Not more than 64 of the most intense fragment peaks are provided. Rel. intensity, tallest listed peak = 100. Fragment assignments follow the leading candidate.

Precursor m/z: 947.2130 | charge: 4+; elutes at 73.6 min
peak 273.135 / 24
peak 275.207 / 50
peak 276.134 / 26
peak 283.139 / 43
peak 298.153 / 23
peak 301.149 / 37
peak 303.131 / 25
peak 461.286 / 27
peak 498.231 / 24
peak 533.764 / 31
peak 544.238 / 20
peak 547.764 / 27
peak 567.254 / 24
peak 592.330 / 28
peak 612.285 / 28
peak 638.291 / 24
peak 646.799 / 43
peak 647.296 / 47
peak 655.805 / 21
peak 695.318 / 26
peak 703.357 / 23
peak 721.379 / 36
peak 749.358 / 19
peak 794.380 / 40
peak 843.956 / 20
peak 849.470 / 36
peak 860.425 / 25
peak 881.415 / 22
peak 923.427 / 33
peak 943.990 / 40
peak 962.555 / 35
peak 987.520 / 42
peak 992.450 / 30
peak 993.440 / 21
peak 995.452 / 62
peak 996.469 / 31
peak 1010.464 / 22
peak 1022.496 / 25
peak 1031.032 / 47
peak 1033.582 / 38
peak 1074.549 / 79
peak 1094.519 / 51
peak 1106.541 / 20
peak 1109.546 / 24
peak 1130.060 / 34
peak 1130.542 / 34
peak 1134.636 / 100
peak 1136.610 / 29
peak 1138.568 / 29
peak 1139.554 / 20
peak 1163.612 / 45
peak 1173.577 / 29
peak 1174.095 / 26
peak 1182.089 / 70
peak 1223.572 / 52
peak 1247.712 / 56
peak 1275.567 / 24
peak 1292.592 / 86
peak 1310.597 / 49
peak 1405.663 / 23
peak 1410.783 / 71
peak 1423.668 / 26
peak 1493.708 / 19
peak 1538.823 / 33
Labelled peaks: 275.21 y2, 276.13 internal FQ, 283.14 b3-H2O, 301.15 b3, 303.13 internal SQS, 461.29 y3, 498.23 b9^2+, 544.24 b5, 547.76 b10^2+, 592.33 y4, 612.29 b11^2+, 646.80 b12-H2O^2+, 647.30 b12-NH3^2+, 655.81 b12^2+, 703.36 y5-H2O, 721.38 y5, 849.47 y6, 881.42 b8, 943.99 y15^2+, 962.56 y7, 987.52 y16^2+, 995.45 b9, 1022.50 b28^3+, 1031.03 y17^2+, 1033.58 y8, 1074.55 y18^2+, 1094.52 b10, 1130.06 y19-NH3^2+, 1134.64 y9, 1138.57 y19^2+, 1173.58 y20-NH3^2+, 1182.09 y20^2+, 1223.57 b11, 1247.71 y10, 1292.59 b12-H2O, 1310.60 b12, 1405.66 b13-H2O, 1410.78 y11, 1423.67 b13, 1493.71 b14-NH3, 1538.82 y12
Sequence: NSVNELSHNVESISQSSSSNFQYITALKEMWKK
Conf.: 99%
Theoretical neutral mass: 3784.8367 Da
Intensity explained: 73%
Backbone bonds with an ion: 24 of 32
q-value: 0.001
Residues whose order the peaks leave open: N1-V3, N4-E5, L6-H8, S19-F21

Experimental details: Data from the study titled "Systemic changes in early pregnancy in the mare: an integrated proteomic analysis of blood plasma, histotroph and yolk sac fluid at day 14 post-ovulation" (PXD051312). Organism of origin: Equus caballus. Sample conditions: health: non-pregnant; time: day 14 post-ovulation. Protease: trypsin. Fragmented using HCD.